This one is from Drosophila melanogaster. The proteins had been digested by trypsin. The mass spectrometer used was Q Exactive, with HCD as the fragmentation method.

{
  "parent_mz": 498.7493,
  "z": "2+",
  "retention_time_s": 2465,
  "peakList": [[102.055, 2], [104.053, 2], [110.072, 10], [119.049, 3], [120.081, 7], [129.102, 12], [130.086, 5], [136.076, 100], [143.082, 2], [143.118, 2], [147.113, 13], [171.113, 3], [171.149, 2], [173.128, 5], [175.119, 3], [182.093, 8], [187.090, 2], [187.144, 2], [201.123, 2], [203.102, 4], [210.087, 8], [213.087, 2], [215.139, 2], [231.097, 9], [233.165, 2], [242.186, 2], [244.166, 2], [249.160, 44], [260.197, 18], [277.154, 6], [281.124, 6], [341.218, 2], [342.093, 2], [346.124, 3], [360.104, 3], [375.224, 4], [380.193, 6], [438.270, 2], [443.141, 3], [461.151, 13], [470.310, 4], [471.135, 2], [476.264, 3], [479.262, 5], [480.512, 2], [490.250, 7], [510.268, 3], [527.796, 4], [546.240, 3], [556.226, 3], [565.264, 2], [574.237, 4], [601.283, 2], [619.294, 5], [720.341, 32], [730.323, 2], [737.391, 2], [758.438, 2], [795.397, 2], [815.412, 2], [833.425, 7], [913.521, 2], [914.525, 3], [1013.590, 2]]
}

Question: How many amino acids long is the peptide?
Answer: Peptide length = 8 residues.

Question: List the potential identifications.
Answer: YLTEDDLK
Chance of being right: 99%

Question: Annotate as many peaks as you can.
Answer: 102.055 is E immonium, 129.102 is y1-H2O+, 130.086 is y1-NH3+, 136.076 is Y immonium, 147.113 is y1+, 187.144 is int LT-CO, 203.102 is int TE-CO, 213.087 is int TE-H2O, 215.139 is int LT, 231.097 is int TE, 242.186 is y2-H2O+, 249.160 is a2+, 260.197 is y2+, 277.154 is b2+, 342.093 is int EDD-H2O, 346.124 is int TED, 360.104 is int EDD, 375.224 is y3+, 461.151 is int TEDD, 490.250 is y4+, 601.283 is y5-H2O+, 619.294 is y5+, 720.341 is y6+, 815.412 is y7-H2O+, 833.425 is y7+

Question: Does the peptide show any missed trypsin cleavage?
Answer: Count: 0.

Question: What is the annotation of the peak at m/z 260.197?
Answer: The ion y2+ accounts for m/z 260.197: the last 2 residues (LK), charge 1+.

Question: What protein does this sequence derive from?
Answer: DNA topoisomerase 2 (Top2, P15348), residues 502 to 509.